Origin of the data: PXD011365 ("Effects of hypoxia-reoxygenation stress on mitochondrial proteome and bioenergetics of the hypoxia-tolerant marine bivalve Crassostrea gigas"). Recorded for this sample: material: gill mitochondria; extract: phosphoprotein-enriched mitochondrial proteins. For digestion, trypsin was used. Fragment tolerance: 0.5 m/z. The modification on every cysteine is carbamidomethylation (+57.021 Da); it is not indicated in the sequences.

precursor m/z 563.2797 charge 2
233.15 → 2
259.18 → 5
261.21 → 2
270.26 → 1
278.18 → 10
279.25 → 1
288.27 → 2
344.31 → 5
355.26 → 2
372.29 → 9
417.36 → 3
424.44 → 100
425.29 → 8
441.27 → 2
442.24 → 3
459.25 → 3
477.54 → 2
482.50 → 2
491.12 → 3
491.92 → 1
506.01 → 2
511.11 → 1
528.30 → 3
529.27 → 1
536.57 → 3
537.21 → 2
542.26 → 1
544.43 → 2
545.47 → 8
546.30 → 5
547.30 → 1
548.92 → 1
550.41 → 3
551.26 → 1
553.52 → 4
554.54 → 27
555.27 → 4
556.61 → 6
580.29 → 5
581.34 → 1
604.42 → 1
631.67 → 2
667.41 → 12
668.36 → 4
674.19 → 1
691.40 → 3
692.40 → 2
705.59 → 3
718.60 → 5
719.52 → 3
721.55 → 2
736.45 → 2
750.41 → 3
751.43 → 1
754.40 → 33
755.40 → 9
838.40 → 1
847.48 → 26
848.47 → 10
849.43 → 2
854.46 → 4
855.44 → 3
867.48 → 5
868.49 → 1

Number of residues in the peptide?
Peptide length = 10 residues.

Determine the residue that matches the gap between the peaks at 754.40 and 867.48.
Measured gap 113.08 versus residue mass 113.08: a match to leucine or isoleucine (L/I).

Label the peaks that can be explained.
417.36 [y3 +ELR] | 580.29 [y4 +Y] | 667.41 [y5 +S] | 754.40 [y6 +S] | 867.48 [y7 +L] | 259.18 [b3 +SGN] | 372.29 [b4 +L] | 459.25 [b5 +S] | 546.30 [b6 +S] | 442.24 [b5-17] | 528.30 [b6-18] | 691.40 [b7-18] | 344.31 [a4] | 554.54 [prec-18^2] | 547.30 [b6 M+1] | 581.34 [y4 M+1] | 668.36 [y5 M+1] | 755.40 [y6 M+1] | 868.49 [y7 M+1]

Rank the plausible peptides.
SGNLSSYELR
Reliability: 99%

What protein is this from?
Calpain-A (CGI_10026186, K1Q056), residues 933 to 942.

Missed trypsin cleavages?
None were missed.

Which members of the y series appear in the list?
y3, y4, y5, y6 and y7.